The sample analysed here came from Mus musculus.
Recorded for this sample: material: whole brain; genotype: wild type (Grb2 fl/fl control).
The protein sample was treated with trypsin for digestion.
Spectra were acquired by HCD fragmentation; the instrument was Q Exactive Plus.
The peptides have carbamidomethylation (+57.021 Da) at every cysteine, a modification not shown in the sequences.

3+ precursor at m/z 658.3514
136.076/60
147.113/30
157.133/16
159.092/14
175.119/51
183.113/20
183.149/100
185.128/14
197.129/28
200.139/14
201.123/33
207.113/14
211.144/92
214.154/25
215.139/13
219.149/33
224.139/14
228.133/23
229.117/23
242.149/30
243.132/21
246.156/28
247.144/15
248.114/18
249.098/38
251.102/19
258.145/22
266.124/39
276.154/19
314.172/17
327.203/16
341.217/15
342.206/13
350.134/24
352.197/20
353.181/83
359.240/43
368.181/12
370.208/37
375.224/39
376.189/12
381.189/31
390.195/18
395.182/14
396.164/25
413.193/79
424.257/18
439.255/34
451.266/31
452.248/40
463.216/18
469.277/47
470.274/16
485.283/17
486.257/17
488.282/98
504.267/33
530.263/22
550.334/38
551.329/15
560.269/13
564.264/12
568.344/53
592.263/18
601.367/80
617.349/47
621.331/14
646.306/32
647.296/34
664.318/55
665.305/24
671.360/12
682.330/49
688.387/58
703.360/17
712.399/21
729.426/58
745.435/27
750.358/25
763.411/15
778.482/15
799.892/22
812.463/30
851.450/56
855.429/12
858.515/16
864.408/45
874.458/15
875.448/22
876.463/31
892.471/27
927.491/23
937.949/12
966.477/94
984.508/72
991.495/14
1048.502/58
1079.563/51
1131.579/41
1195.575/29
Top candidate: QLQVVPLFGDM[Oxidation]QIELAR (prob. 90%)
Mods: oxidation on M11 | Formula: C88H145N23O26S | Monoisotopic mass: 1972.0452 Da | Bonds covered: 14 of 16 | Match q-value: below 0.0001
Peak assignments:
175.119  y1
214.154  a2
224.139  b2-H2O
242.149  b2
246.156  y2
314.172  ELA internal
327.203  QVV internal
341.217  LQV internal
352.197  b3-H2O
353.181  b3-NH3
359.240  y3
370.208  b3
424.257  QVVP internal
451.266  b4-H2O
452.248  b4-NH3
469.277  b4
470.274  y4-H2O
488.282  y4
530.263  PLFGD internal
550.334  b5-H2O
568.344  b5
601.367  y5
671.360  y12-CH4SO 2+
703.360  y12 2+
712.399  y6-NH3
729.426  y6
778.482  b7
812.463  y7-CH4SO
876.463  y7
927.491  y8-CH4SO
984.508  y9-CH4SO
991.495  y8
1048.502  y9
1131.579  y10-CH4SO
1195.575  y10
Another precursor seems to contribute: QHFPATPLLDYALEVEK, 3+, precursor 657.68. Ions: y1 147.113, b2 266.124, y2 276.154, y3 375.224, b3 413.193, y4 504.267, y5 617.349, b6 682.330, y6 688.387, y7 851.450, b8 892.471, y8 966.477, y9 1079.563